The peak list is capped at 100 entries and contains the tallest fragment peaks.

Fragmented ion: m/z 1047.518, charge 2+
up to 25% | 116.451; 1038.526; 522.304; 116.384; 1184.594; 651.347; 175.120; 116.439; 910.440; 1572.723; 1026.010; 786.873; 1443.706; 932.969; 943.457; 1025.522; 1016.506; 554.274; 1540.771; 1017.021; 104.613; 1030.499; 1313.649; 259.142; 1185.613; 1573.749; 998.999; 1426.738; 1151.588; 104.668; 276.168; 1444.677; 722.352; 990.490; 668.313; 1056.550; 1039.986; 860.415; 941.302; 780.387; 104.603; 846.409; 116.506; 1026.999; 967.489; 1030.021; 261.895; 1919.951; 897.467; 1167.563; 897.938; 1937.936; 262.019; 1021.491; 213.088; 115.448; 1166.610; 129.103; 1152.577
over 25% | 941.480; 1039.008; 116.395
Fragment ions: 175.12: y1 +R, 276.17: y2 +T, 522.30: y4 +FV, 651.35: y5 +E, 780.39: y6 +E, 943.46: y7 +Y, 1056.55: y8 +L, 1184.59: y9 +Q, 1313.65: y10 +E, 1426.74: y11 +L, 1540.77: y12 +N, 941.48: y15²⁺ +ANR, 999.00: y16²⁺ +D, 213.09: b2 +PD, 554.27: b5 +ANR, 668.31: b6 +N, 910.44: b8 +LE, 1151.59: b10 +QL, 1443.71: b12 +YE, 722.35: b12²⁺, 1572.72: b13 +E, 786.87: b13²⁺, 860.42: b14²⁺ +F, 1919.95: b16 +VT, 259.14: y2-NH3, 1166.61: y9-H2O, 1167.56: y9-NH3, 897.47: y14-NH3²⁺, 932.97: y15-NH3²⁺, 990.49: y16-NH3²⁺, 1021.49: b9-NH3, 1038.53: precursor-H2O²⁺, 1039.01: precursor-NH3²⁺
Matches:
* PDANRNLEQLYEEFVTR, probability 99%
Modified residues: none | Theoretical neutral mass: 2093.0178 Da | Explained intensity: 68% | Residues the ladder does not order: A3-R5

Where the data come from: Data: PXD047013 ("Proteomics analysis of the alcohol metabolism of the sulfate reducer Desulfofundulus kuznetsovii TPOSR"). Organism of origin: Desulfofundulus sp. TPOSR. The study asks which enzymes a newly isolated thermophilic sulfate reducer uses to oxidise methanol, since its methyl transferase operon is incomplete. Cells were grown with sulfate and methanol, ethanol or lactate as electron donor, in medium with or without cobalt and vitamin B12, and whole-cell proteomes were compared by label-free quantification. Experimental condition: strain: TPOSR (DSM 110707); genome: GCF_011393055.1; material: cells; treatment: lactate (20 mM) as electron donor; time: mid-exponential phase. Proteolytic enzyme: trypsin. Peptides were fragmented with HCD and the spectra were recorded on Orbitrap Exploris 480.